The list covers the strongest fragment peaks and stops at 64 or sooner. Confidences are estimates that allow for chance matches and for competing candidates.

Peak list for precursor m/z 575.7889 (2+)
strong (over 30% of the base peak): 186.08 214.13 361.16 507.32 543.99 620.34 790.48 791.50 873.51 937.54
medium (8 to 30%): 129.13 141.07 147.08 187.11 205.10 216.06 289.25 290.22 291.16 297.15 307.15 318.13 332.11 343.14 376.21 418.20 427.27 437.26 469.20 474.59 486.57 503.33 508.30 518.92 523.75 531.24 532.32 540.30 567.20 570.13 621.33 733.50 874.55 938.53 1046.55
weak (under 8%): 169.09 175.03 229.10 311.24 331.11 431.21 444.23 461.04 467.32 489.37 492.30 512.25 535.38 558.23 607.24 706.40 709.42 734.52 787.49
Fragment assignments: y1 (175.03), y3 (289.25), y4 (376.21), y5 (507.32), y6 (620.34), y7 (733.50), y8 (790.48), y9 (937.54), y9++ (469.20), y10++ (518.92), b2 (214.13), b3 (361.16), b4 (418.20), b5 (531.24), y5-H2O (489.37), b3-H2O (343.14), a2 (186.08), a5 (503.33), y5 iso1 (508.30), y6 iso1 (621.33), y7 iso1 (734.52), y8 iso1 (791.50), y9 iso1 (938.53)
First choice: NVM(+15.99)GIIMSGGR (secure)
Modifications: oxidation on M3; Calculated monoisotopic mass: 1149.5634 Da; Precursor error: -0.2 ppm; Intensity explained: 61%; Backbone bonds with an ion: 9 of 10; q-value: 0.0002; Taxon: Ruminiclostridium cellulolyticum

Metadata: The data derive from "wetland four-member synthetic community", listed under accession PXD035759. Sample conditions: organism: Ruminiclostridium cellulolyticum + Desulfovibrio vulgaris + Methanospirillum hungatei + Methanosaeta concilii; strain: H10 + Hildenborough + JF-1 + GP6; material: cells (quad-culture cell pellet); medium: modified VM medium with 10 g/L cellulose. Cleaved with trypsin. The mass spectrometer used was LTQ Orbitrap Elite, with HCD as the fragmentation method. Low-resolution MS/MS; allow 0.5 m/z on fragment masses.